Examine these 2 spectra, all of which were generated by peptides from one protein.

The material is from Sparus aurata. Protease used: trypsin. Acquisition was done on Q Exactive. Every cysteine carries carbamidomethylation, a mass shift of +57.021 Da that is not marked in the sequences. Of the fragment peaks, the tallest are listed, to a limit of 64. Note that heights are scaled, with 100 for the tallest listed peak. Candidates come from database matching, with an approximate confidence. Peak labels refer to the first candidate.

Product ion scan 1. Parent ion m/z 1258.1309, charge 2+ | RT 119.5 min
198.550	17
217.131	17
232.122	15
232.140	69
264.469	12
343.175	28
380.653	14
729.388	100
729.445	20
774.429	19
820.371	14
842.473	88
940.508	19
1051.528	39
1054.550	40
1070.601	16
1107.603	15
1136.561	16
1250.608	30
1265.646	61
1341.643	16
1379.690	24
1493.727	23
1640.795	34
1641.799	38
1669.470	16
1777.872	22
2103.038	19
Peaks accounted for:
232.140 → y(2)
343.175 → b(3)
729.388 → y(7)
842.473 → y(8)
1051.528 → y(19)^2
1054.550 → y(10)
1136.561 → b(10)
1250.608 → b(11)
1265.646 → y(12)
1379.690 → y(13)
1493.727 → y(14)
1640.795 → y(15)
1641.799 → y(15) iso1
1777.872 → y(16)
Top candidate: GVWAPNLHFNNPNPDIPALTDGR
Estimated probability: 99%

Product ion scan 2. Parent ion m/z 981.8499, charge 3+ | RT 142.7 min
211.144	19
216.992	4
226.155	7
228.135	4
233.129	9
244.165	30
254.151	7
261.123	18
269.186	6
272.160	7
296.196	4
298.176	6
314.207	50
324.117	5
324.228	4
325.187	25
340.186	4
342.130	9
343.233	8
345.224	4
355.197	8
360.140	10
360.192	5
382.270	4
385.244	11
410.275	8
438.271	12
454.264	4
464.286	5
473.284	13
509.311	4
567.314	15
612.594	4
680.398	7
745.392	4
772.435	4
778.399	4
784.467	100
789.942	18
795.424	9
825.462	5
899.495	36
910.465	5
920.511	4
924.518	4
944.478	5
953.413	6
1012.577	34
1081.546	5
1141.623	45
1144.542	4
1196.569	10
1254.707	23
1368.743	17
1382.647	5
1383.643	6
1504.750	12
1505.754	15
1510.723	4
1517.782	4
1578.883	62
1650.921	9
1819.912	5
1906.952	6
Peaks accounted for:
226.155 → y(2)-18
233.129 → a(2)
244.165 → y(2)
254.151 → internal-PVG
261.123 → b(2)
296.196 → internal-VPV
298.176 → internal-ISP
324.228 → internal-PLI
343.233 → y(3)
355.197 → internal-PVGT
360.192 → b(3)
438.271 → internal-PLVQ
745.392 → y(6)
910.465 → y(15)^2
924.518 → b(9)
944.478 → y(8)
1081.546 → y(9)
1196.569 → y(10)
1382.647 → y(11)
1383.643 → y(11) iso1
1510.723 → y(12)
1819.912 → y(15)
1906.952 → y(16)
Top candidate: YPVPVGTPLISPLVQWDHAQTWDVPK
Estimated probability: 99%
Probably mixed in: SLLAPLNLEIDPTIQAVR (2+, m/z 982.06): b(3) 314.207, y(3) 345.224, b(4) 385.244, y(4) 473.284, y(7) 784.467, y(8) 899.495, y(9) 1012.577, y(10) 1141.623, y(11) 1254.707, y(12) 1368.743, y(14) 1578.883

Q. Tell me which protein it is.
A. Fatty acid synthase (FASN, A0A671VFH0).